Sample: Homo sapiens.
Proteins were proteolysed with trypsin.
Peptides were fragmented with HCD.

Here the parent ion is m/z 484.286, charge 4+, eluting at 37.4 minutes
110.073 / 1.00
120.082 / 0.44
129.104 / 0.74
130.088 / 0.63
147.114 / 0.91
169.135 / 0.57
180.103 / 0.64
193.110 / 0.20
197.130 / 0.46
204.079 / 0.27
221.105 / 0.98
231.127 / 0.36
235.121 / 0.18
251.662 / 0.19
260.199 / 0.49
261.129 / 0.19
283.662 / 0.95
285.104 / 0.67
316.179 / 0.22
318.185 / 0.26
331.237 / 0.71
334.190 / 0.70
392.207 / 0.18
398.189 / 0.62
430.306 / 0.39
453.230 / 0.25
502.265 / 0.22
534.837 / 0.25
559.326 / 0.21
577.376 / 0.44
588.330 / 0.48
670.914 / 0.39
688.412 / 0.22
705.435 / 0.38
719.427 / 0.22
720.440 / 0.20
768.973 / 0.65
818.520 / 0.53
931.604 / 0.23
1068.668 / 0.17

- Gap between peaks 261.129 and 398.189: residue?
  The match is histidine (H): gap 137.060, residue mass 137.059.

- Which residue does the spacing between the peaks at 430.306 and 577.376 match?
  A difference of 147.070 is observed; it matches phenylalanine (F), residue mass 147.068.

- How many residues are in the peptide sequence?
  Residues: 17.

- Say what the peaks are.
  110.07	imm H
120.08	imm F
129.10	y1-H2O
130.09	y1-NH3
147.11	y1
197.13	b2-CH4SO
235.12	int HP
260.20	y2
261.13	b2
285.10	int M[Oxidation]H
318.19	int FVA
331.24	y3
334.19	b3-CH4SO
398.19	b3
430.31	y4
502.27	b9++
534.84	y9++
577.38	y5
670.91	y12++
688.41	y6-NH3
705.44	y6
720.44	y13++
768.97	y14++
818.52	y7
931.60	y8
1068.67	y9

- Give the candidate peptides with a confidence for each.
    IM[Oxidation]HPVSGKHILQFVAIK: 99%